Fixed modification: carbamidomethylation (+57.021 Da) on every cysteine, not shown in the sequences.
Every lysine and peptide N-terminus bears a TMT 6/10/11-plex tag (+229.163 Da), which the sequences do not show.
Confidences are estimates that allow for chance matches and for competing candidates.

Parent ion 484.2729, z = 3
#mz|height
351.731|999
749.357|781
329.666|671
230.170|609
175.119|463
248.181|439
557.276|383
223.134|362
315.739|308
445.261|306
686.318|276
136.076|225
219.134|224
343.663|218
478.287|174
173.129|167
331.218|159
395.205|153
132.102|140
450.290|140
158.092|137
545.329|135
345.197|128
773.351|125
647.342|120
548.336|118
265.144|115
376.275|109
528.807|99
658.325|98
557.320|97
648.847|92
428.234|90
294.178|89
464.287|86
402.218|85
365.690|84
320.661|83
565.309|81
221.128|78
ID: KDPQEGYR
Confidence in the match: 0.98
Mods: only the fixed ones
Explained intensity: 39%
Bonds covered: 5 of 7
From protein: ATP-dependent RNA helicase DHX8 (DHX8, Q14562)
Order taken from the database: K1-D2, P3-Q4
Labelled peaks: 175.119 -> y1, 395.205 -> y3, 749.357 -> y6, 351.731 -> b2++, 464.287 -> b4++, 528.807 -> b5++, 557.320 -> b6++, 158.092 -> y1-NH3, 136.076 -> imm. Y, 230.170 -> intact tag

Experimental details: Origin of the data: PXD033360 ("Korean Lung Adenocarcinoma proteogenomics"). The sample was sourced from Homo sapiens. Sample conditions: material: lung tissue; clinical group: never-smoker lung adenocarcinoma without EGFR or ALK alteration; extract: tryptic peptides, high-pH reversed-phase fraction, global proteome; fraction: 16. The proteins were cleaved with trypsin. Data were collected with HCD fragmentation on Q Exactive.